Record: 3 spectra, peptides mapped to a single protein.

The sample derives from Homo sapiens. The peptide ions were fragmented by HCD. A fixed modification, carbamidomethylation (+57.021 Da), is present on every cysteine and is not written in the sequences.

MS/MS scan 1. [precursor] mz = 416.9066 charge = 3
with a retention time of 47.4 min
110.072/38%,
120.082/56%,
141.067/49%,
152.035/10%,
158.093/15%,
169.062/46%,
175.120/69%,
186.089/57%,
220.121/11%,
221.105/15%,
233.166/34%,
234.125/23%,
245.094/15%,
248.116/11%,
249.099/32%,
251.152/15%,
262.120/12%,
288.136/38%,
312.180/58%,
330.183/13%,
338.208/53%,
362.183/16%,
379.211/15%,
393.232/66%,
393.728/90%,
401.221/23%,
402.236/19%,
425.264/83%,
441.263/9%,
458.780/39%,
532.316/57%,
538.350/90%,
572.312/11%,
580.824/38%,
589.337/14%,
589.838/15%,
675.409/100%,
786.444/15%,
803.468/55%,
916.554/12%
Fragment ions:
ion	m/z
imm. H	110.07
imm. F	120.08
a2	158.09
b2-NH3	169.06
y1	175.12
b2	186.09
internal NF-CO	234.13
internal HL	251.15
internal NF	262.12
y2	312.18
y5^2	338.21
internal LQH	379.21
y6-NH3^2	393.73
y6^2	402.24
y3	425.26
y7^2	458.78
y8^2	532.32
y4	538.35
y9-NH3^2	580.82
y9^2	589.34
y9^2 iso1	589.84
y5	675.41
y6-NH3	786.44
y6	803.47
y7	916.55
Ranking:
1. ANFLQHLLHR: 0.99

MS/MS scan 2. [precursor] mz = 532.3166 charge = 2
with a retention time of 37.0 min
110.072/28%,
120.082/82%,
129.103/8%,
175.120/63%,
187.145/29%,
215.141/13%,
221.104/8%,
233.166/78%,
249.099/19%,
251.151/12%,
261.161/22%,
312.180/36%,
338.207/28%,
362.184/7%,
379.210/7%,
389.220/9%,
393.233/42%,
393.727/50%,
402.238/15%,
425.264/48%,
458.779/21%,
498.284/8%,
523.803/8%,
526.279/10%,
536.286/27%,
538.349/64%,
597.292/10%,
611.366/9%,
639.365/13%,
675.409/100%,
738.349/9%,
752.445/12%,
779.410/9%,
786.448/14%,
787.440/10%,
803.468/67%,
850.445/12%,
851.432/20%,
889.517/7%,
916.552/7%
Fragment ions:
ion	m/z
imm. H	110.07
imm. F	120.08
y1	175.12
a2	233.17
internal HL	251.15
b2	261.16
y2	312.18
y5^2	338.21
internal LQH	379.21
b3	389.22
y6-NH3^2	393.73
y6^2	402.24
y3	425.26
y7^2	458.78
a4	498.28
parent-NH3^2	523.80
b4	526.28
y4	538.35
a5	611.37
b5	639.37
y5	675.41
b6	752.45
y6-NH3	786.45
y6	803.47
b7	889.52
y7	916.55
Ranking:
1. FLQHLLHR: 0.99

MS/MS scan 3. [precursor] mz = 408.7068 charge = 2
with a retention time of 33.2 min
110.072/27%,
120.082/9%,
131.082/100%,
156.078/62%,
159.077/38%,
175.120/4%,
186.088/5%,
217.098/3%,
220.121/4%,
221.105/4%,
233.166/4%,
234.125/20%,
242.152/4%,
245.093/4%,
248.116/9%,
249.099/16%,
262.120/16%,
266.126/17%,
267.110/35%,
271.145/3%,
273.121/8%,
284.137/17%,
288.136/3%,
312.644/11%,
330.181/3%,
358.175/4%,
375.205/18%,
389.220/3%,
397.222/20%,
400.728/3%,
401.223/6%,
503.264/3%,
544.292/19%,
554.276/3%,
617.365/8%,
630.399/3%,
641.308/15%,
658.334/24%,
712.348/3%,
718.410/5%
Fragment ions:
ion	m/z
imm. H	110.07
imm. F	120.08
a2	131.08
y1	156.08
b2	159.08
internal AN	186.09
internal NF-CO	234.13
internal LQ	242.15
internal NF	262.12
y2-H2O	266.13
y2-NH3	267.11
b3	273.12
y2	284.14
internal NFL	375.21
internal FLQ	389.22
y3	397.22
internal NFLQ	503.26
y4	544.29
y5-NH3	641.31
y5	658.33
y6-NH3	712.35
Ranking:
1. SANFLQH: 0.99

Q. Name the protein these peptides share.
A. E3 ubiquitin-protein ligase RNF166 (RNF166, Q96A37).

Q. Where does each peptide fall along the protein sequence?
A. SANFLQH (197-203), ANFLQHLLHR (198-207), FLQHLLHR (200-207).

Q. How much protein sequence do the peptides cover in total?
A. They cover 5% of the protein, 11 of its 237 residues.